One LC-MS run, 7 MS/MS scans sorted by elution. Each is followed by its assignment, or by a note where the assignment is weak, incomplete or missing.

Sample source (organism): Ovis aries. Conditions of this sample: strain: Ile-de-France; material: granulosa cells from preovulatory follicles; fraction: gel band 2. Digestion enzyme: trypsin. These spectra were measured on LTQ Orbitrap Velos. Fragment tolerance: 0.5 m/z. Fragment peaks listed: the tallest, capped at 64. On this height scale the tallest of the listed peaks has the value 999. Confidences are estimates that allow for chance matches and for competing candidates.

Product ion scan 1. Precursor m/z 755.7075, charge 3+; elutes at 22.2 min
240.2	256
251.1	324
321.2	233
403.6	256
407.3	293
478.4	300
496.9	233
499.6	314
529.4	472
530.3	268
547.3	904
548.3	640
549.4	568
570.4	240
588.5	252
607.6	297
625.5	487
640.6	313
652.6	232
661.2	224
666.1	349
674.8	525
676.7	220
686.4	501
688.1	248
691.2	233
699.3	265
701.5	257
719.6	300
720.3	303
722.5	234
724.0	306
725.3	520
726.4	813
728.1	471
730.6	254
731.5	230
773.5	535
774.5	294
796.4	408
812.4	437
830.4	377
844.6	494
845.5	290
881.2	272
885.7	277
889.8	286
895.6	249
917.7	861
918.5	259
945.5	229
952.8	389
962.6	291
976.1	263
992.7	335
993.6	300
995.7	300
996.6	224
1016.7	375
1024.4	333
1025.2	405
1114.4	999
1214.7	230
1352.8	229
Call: no peptide assigned

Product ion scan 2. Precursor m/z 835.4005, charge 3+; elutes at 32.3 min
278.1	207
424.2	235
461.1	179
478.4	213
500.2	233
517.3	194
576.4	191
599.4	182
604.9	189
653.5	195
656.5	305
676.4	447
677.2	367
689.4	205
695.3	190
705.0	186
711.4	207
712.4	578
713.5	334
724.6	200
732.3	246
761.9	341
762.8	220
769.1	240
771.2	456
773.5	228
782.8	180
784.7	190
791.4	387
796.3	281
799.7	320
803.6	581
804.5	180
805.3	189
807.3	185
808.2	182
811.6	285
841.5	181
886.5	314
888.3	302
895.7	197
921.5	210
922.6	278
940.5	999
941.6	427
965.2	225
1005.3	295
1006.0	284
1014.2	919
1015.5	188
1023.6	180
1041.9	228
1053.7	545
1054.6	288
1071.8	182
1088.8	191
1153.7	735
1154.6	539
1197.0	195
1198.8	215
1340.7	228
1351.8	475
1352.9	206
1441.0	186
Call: ISYNPDEPSKPSNIESATKNYK with a sodium ion in place of a proton (+21.982 Da); the site is not settled (40%); anything else (60%)
Explained peaks: 424.2 y3+, 478.4 b4+, 653.5 y5+, 676.4 y12++, 724.6 y6+, 769.1 y20+++, 811.6 y7+, 841.5 b7+, 921.5 b8-NH3+, 922.6 y8-H2O+, 940.5 y8+, 941.6 y8+ M+1, 1005.3 y18-H2O++, 1014.2 y18++, 1053.7 y9+, 1054.6 y9+ M+1, 1153.7 b10+, 1154.6 b10+ M+1, 1351.8 y12+, 1352.9 y12+ M+1

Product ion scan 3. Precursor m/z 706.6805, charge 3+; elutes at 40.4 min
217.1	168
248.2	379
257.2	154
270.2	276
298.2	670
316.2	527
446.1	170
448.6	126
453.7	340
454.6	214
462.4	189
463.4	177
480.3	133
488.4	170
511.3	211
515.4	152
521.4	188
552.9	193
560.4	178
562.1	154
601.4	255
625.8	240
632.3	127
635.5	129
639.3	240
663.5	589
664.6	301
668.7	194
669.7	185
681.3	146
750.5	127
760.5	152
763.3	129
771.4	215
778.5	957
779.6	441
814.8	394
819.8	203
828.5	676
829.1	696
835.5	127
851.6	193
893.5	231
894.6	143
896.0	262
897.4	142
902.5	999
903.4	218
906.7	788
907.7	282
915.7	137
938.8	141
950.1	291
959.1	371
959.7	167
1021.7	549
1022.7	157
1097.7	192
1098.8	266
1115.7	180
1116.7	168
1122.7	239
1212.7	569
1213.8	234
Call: DSLFNYQKTN[Deamidated]KDSNTLTK (95%)
Explained peaks: 248.2 y2+, 316.2 b3+, 462.4 y4+, 511.3 y9++, 552.9 y14+++ or y10-H2O++, 560.4 b5-NH3+, 562.1 y10++, 625.8 y11++, 663.5 y6+, 664.6 y6+ M+1, 668.7 y17+++, 760.5 y7-H2O+, 778.5 y7+, 779.6 y7+ M+1, 828.5 y14++, 906.7 y8+, 907.7 y8+ M+1, 1021.7 y9+, 1022.7 y9+ M+1, 1097.7 b9+, 1122.7 y10+, 1212.7 b10+, 1213.8 b10+ M+1

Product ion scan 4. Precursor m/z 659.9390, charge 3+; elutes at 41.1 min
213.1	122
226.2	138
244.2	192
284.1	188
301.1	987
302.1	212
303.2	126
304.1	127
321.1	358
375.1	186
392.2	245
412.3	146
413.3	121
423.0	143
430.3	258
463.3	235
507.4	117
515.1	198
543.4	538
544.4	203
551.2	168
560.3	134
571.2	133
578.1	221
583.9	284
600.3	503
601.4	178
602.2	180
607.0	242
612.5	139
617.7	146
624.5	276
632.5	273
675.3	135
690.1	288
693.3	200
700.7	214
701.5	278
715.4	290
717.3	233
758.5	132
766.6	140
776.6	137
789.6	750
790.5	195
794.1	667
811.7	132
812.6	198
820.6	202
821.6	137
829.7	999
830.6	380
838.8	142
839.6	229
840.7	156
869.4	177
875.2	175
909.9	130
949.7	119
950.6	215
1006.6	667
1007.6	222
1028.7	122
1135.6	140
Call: C[Carbamidomethyl]C[Carbamidomethyl]AADDKEGC[Carbamidomethyl]FVLEGPK and a sodium ion in place of a proton (+21.982 Da), position not fixed by the fragments (90%)
Explained peaks: 244.2 y2+, 301.1 y3+, 321.1 b2+, 392.2 b3+, 463.3 b4+, 515.1 y9++, 560.3 b5-H2O+, 578.1 b5+, 675.3 b6-H2O+, 693.3 b6+, 758.5 y13++, 794.1 y14++, 811.7 y7+, 829.7 y15++, 839.6 b14++, 950.6 b8+, 1028.7 y9+

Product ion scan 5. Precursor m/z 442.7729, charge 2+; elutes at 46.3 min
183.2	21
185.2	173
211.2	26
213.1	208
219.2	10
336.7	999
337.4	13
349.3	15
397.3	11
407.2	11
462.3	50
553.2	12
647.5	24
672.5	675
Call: LVPIIC[Propionamide]R (75%); anything else (25%)
Explained peaks: 185.2 a2+, 213.1 b2+, 336.7 y5++, 349.3 y2+, 462.3 y3+, 672.5 y5+

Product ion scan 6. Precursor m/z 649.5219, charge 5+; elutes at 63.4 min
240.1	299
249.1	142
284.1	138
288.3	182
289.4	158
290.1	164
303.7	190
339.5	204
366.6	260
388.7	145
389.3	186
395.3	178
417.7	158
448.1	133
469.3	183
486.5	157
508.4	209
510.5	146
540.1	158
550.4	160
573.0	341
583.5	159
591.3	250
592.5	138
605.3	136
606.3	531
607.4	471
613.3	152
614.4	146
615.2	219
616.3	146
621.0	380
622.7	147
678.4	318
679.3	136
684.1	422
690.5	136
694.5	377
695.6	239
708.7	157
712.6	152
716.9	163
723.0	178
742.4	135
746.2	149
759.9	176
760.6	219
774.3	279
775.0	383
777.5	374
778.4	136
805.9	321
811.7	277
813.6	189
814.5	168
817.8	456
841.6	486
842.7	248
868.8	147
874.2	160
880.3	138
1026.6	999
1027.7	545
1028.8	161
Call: QQTEHAVEGDC[Propionamide]DIHVLKQDGQFSVLFTK (35%); anything else (65%)
Explained peaks: 395.3 y3+, 469.3 b4-H2O+, 508.4 y4+, 606.3 b5-H2O+, 607.4 y5+, 621.0 y16+++, 678.4 b6-NH3+, 679.3 b6-NH3+ M+1, 694.5 y6+, 777.5 b7-NH3+, 778.4 b7-NH3+ M+1, 805.9 y14++, 817.8 b14++ or y21+++, 841.6 y7+, 842.7 y7+ M+1, 1026.6 y9+, 1027.7 y9+ M+1

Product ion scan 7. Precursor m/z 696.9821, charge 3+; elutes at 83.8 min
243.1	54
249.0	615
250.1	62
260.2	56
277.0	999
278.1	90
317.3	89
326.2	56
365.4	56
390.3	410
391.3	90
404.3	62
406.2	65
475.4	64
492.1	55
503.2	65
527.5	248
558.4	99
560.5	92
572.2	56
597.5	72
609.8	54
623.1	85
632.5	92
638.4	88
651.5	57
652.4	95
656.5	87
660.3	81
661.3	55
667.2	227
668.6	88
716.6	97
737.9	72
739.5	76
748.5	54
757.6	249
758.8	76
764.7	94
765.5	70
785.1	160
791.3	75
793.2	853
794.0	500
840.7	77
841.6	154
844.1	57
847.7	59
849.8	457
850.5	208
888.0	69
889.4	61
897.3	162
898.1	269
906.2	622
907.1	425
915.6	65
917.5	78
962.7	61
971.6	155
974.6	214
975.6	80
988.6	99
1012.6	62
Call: FELLGC[Carbamidomethyl]ELDGC[Carbamidomethyl]TEPLGLK and a calcium ion in place of two protons (+37.947 Da), position not fixed by the fragments (90%)
Explained peaks: 317.3 y3+, 390.3 b3+, 391.3 b3+ M+1, 475.4 a4+, 503.2 b4+, 527.5 y5+, 558.4 b9++, 560.5 b5+, 638.4 y6-H2O+, 656.5 y6+, 667.2 b11++, 739.5 y7-H2O+, 757.6 y7+, 785.1 y14-H2O++, 794.0 y14++, 841.6 y15-H2O++, 898.1 y16-H2O++, 915.6 b16++, 917.5 y8+, 971.6 y17++, 974.6 y9+, 975.6 y9+ M+1